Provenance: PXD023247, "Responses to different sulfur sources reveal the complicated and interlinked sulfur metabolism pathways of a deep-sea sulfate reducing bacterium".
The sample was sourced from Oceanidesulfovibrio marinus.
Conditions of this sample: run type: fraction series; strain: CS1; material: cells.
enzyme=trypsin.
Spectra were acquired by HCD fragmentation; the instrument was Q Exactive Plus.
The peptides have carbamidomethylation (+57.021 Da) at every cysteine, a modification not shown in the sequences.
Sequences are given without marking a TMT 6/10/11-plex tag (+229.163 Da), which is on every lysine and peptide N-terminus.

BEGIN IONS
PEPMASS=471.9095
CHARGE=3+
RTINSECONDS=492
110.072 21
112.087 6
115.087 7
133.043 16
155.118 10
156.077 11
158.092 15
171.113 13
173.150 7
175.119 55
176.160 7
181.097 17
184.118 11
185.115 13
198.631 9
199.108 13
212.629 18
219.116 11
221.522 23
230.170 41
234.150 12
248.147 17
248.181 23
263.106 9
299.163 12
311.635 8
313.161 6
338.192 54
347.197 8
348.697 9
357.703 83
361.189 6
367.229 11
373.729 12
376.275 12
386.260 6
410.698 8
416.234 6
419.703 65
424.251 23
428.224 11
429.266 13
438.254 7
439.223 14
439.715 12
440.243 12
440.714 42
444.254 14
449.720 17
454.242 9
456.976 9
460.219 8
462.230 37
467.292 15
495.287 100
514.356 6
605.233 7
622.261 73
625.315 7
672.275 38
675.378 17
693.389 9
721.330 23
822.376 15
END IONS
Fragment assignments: 495.29 b3; 622.26 y5; 175.12 y1; 338.19 b5-H2O^2; 230.17 whole tag; 462.23 y4; 424.25 b2; 721.33 y6; 110.07 H immonium; 212.63 b2^2; 181.10 PT-H2O internal; 248.15 b3^2; 675.38 b5-H2O; 133.04 C(cam) immonium; 822.38 y7; 467.29 a3; 158.09 y1-NH3; 171.11 PT-CO internal; 199.11 PT internal; 184.12 b1^2; 367.23 b1; 693.39 b5; 311.64 y5^2; 460.22 y8^2; 347.20 b5^2; 605.23 y5-NH3; 112.09 R-NH3 immonium
Proposed peptide: HGAPTVCGTER
Match confidence: 99%
Formula: C55[13C]4H97N18[15N]O19S
Mass error: +2.4 ppm
Matched intensity: 53%
Bonds covered: 8 of 10
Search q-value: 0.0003
Termini: one end was not made by the enzyme